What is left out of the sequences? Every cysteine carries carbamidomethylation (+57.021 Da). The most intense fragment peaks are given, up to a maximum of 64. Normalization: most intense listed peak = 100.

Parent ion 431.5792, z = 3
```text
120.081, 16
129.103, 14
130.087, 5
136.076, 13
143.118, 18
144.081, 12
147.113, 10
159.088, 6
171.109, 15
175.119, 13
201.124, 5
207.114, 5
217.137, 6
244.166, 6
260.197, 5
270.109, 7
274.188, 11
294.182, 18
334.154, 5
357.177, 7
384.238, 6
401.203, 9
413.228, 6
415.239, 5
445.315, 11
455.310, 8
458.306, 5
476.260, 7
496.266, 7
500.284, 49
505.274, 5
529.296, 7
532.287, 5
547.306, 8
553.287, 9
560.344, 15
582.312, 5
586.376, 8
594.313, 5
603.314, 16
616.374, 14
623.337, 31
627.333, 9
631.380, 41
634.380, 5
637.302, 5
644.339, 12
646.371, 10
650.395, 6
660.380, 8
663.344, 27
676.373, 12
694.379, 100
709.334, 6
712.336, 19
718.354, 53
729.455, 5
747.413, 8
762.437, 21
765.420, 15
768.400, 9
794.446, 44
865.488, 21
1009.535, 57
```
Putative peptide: LGLGSAYADGLKK, secure
PTMs: none
Calculated mass: 1291.7136 Da
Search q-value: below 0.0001
Stretches of unproven order: L1-L3, G4-S5, G10-K12
Identified fragments:
ion	m/z
y1-H2O	129.103
y1-NH3	130.087
imm. Y	136.076
a2	143.118
y1	147.113
int ADGL	357.177
y4	445.315
y10-H2O 2+	496.266
y10 2+	505.274
y5	560.344
y6	631.380
b7-H2O	644.339
y7	794.446
y8	865.488
y10	1009.535

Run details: Organisms in this study: Homo sapiens and Toxoplasma gondii RH. Recorded for this sample: strain: RH AP2XII-1 mAID / AP2XI-2 mAID; material: infected human foreskin fibroblast cells; genotype: AP2XII-1 and AP2XI-2 conditional double knockdown (auxin-inducible degron); treatment: indole-3-acetic acid (AP2 depletion); time: 48 h; medium: DMEM with 10% fetal bovine serum. Protease: trypsin. What were the spectra measured on? Q Exactive HF.